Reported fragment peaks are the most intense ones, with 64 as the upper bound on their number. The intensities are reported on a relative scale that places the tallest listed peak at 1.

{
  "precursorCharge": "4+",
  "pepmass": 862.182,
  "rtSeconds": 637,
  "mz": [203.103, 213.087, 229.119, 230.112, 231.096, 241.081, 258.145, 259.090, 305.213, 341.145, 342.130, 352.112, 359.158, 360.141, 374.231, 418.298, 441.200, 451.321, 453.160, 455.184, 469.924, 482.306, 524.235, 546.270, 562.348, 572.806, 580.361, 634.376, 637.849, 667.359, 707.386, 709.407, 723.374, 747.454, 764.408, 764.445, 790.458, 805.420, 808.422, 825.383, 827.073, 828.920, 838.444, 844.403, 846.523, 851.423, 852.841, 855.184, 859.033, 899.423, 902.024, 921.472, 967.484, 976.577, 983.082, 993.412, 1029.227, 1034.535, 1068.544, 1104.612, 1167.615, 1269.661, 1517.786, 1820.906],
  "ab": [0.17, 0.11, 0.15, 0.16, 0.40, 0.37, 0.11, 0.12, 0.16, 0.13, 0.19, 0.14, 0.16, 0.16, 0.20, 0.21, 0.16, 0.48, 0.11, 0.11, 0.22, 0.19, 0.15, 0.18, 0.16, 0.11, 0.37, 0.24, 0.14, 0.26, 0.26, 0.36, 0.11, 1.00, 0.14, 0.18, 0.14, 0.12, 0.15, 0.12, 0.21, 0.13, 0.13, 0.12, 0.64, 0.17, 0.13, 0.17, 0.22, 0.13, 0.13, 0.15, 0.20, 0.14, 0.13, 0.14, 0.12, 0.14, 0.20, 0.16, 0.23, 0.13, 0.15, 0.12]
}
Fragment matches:
ion	m/z
y1 +K[+304.2071]	451.321
y2 +E	580.361
y3 +E	709.407
y4 +E	838.444
y5 +E	967.484
y6 +T	1068.544
y7 +V	1167.615
b3 +[+304.2071]-ETV	634.376
b4 +I	747.454
b5 +V	846.523
b7 +EE	1104.612
b13	1820.906
y2-18	562.348
EQT-18 internal	341.145
TEE-18 internal	342.130
EQT internal	359.158
TEE internal	360.141
tag ion	305.213
Peptide candidates:
#1 [+304.2071]-ETVIVEEQTEETQVTEEVTEEEEK[+304.2071]: near certain
Modified residues: a TMTpro tag on the N-terminus and a TMTpro tag on K24; Theoretical neutral mass: 3444.7016 Da; Backbone bonds with an ion: 12 of 23; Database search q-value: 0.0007; Protein's organism: Homo sapiens; Stretches of unproven order: E1-V3, Q8-Q13, V14-E17

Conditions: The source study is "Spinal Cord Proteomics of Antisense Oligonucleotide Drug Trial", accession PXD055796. The origin of the sample is Homo sapiens. Experimental condition: run type: fraction series; material: spinal cord tissue; extract: high-pH reversed-phase peptide fraction; fraction: 23. Proteolytic enzyme: trypsin. Peptides were fragmented with HCD and the spectra were recorded on Orbitrap Astral.